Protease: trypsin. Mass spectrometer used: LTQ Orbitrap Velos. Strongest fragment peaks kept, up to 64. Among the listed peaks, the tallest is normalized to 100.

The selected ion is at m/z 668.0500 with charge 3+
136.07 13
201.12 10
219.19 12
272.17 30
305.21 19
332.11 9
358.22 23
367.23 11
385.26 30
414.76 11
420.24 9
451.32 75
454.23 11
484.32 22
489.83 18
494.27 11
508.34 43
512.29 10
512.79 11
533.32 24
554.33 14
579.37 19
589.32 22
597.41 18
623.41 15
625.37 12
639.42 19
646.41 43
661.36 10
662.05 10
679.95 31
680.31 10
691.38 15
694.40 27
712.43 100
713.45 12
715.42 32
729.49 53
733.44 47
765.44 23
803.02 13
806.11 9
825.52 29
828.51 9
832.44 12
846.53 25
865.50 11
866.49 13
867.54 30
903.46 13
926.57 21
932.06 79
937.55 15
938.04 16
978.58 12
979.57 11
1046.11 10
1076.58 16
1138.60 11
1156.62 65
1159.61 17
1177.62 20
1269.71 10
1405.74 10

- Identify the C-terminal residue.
  Arginine, symbol R.

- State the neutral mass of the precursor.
  Take the m/z, subtract 1.00728, multiply what remains by 3, and you get 2001.128 Da.

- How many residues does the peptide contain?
  15 residues in total.

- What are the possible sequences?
  (+304.21)-DLLSLDDTIDLVIPR
Match confidence: 0.99

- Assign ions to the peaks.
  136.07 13 ?
201.12 10 int(LS)
219.19 12 ?
272.17 30 y2
305.21 19 cleaved tag
332.11 9 int(DDT)
358.22 23 ?
367.23 11 ?
385.26 30 y3
414.76 11 ?
420.24 9 b1
451.32 75 ?
454.23 11 ?
484.32 22 y4
489.83 18 ?
494.27 11 ?
508.34 43 ?
512.29 10 y9-18^2
512.79 11 y9-17^2
533.32 24 b2
554.33 14 ?
579.37 19 ?
589.32 22 ?
597.41 18 y5
623.41 15 ?
625.37 12 ?
639.42 19 ?
646.41 43 b3
661.36 10 ?
662.05 10 precursor-18^3
679.95 31 ?
680.31 10 ?
691.38 15 ?
694.40 27 ?
712.43 100 y6
713.45 12 ?
715.42 32 b4-18
729.49 53 ?
733.44 47 b4
765.44 23 ?
803.02 13 ?
806.11 9 ?
825.52 29 y7
828.51 9 b5-18
832.44 12 ?
846.53 25 b5
865.50 11 ?
866.49 13 ?
867.54 30 ?
903.46 13 ?
926.57 21 y8
932.06 79 ?
937.55 15 ?
938.04 16 ?
978.58 12 ?
979.57 11 ?
1046.11 10 ?
1076.58 16 b7
1138.60 11 y10-18
1156.62 65 y10
1159.61 17 b8-18
1177.62 20 b8
1269.71 10 y11
1405.74 10 b10

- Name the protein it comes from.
  Delta-1-pyrroline-5-carboxylate synthase (P5CS, B7GBH2), residues 500 to 514.

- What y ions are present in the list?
  y2, y3, y4, y5, y6, y7, y8, y10 and y11.

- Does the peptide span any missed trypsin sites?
  Count: 0.